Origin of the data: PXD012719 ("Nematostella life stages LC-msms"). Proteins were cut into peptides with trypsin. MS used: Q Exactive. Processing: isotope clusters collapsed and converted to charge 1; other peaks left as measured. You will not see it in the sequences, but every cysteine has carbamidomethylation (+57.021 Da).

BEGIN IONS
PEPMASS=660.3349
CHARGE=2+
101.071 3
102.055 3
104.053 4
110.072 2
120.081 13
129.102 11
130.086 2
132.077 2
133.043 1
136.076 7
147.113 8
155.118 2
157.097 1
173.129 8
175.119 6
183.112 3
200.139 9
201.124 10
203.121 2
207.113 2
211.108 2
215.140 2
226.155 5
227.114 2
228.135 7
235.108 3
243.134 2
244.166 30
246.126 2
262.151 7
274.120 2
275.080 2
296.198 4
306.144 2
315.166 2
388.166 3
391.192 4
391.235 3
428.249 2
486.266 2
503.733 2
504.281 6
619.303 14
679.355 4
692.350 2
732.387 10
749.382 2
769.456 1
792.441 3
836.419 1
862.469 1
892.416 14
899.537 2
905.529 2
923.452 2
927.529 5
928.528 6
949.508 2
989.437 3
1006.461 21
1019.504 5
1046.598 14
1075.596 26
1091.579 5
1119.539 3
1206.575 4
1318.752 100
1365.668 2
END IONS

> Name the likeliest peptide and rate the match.
LSINCLDIESR [confident, 99%]

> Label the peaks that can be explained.
m/z 1006.46: y8
m/z 619.30: y5
m/z 892.42: y7
m/z 732.39: y6
m/z 201.12: b2
m/z 173.13: a2
m/z 262.15: y2
m/z 175.12: y1
m/z 504.28: y4
m/z 1206.58: y10
m/z 391.19: y3
m/z 296.20: b3-H2O
m/z 183.11: b2-H2O
m/z 1119.54: y9
m/z 989.44: y8-NH3
m/z 102.06: imm. E
m/z 388.17: int INC
m/z 428.25: b4
m/z 486.27: y4-H2O
m/z 315.17: int SIN
m/z 503.73: y8++
m/z 133.04: imm. C(cam)

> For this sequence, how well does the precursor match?
Theoretical m/z = 660.3348, thus error = +0.1 ppm.

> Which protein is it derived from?
Nucleoporin Nup43 (NEMVEDRAFT_v1g235867, A7SRW2), residues 346 to 356.

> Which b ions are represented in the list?
b2 and b4.

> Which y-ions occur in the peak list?
y1, y2, y3, y4, y5, y6, y7, y8, y9 and y10.